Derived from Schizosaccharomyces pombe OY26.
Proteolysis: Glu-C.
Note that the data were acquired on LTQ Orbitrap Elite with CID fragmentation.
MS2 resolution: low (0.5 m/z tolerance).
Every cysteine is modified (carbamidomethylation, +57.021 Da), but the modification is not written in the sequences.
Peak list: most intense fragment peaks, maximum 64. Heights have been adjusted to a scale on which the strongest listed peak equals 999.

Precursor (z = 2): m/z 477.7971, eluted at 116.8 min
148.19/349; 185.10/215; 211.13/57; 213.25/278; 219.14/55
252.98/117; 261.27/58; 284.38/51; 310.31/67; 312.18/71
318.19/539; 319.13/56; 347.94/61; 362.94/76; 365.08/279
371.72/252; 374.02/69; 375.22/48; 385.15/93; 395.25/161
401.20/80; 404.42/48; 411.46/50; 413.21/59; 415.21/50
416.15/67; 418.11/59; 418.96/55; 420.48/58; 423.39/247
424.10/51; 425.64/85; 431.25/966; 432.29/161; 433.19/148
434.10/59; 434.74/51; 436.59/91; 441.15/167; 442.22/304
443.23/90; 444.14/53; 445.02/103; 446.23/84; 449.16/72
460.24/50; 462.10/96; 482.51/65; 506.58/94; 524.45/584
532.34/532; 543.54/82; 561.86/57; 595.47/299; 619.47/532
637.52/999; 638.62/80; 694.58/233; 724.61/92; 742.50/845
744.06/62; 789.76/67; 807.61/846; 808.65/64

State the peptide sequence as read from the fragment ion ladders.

A precursor at m/z 477.7971 with charge 2+ means a neutral mass of 953.580 Da.

The y series is read from the C-terminus and starts from water plus a proton (19.018):
y1 148.19: +129.17 = E
y2 261.27: +113.08 = L/I
y3 318.19: +56.92 = G
y4 431.25: +113.06 = L/I
y5 532.34: +101.09 = T
y7 742.50: +210.16 = a gap (could be L/I + P, in either order)
Gap from the last y ion to MH+: 212.09 = a gap (could be D + P, or L/I + V, in either order)

The b-ion series, read from the N-terminus, with a start of 1.007 (one proton):
b2 213.25: +212.24 = a gap (could be D + P, or L/I + V, in either order)
b3 310.31: +97.06 = P
b4 423.39: +113.08 = L/I
b5 524.45: +101.06 = T
b6 637.52: +113.07 = L/I
b7 694.58: +57.06 = G
b8 807.61: +113.03 = L/I
Mass difference, last b ion to MH+ minus H2O: 128.97 = E

Reading, N- to C-terminus: [212.24]PLTLGLE (unresolved stretches are given as masses). L is written for L/I.

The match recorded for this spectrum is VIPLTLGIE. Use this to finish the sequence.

VI weighs 212.152, for the gap of 212.24.
Whole peptide: calculated 953.580 Da, measured 953.580.

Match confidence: high
Annotated peaks:
ion	m/z
y1+	148.19
a2+	185.10
b2+	213.25
y2+	261.27
b3+	310.31
y3+	318.19
b4+	423.39
y4+	431.25
y4+ isotope	432.29
b5+	524.45
y5+	532.34
b6-H2O+	619.47
b6+	637.52
b6+ isotope	638.62
b7+	694.58
y7+	742.50
b8+	807.61
b8+ isotope	808.65